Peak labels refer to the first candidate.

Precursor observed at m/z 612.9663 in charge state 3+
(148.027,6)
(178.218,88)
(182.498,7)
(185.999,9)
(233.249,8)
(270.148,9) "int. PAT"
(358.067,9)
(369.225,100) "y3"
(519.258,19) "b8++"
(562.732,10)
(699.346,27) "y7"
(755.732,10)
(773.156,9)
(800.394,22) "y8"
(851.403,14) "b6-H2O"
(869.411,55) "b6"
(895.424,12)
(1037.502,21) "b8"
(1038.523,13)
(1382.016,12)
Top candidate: RPK[GG]EEDPATGTGDPPR [very likely, 90%]
Modified residues: a diglycine remnant of ubiquitin on K3; Molecular formula: C75H121N25O29; Calculated monoisotopic mass: 1835.8762 Da; Precursor mass error: +0.5 ppm; Explained intensity: 58%; Cleavages seen: 4 of 15; Source protein: Ubiquitin carboxyl-terminal hydrolase 5 (USP5, P45974); Residues: 78-93; Organism: Homo sapiens; Measured neutral mass: 1835.877 Da

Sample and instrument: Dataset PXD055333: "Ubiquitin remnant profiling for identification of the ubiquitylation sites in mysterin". The sample under study is from Homo sapiens. Conditions of this sample: strain: HEK293T; material: cells; genotype: mysterin RZ finger mutant (H4509A) overexpression; extract: K-ε-GG ubiquitin remnant peptide enrichment. Digestion: trypsin. Data were collected with HCD fragmentation on Orbitrap Fusion Lumos.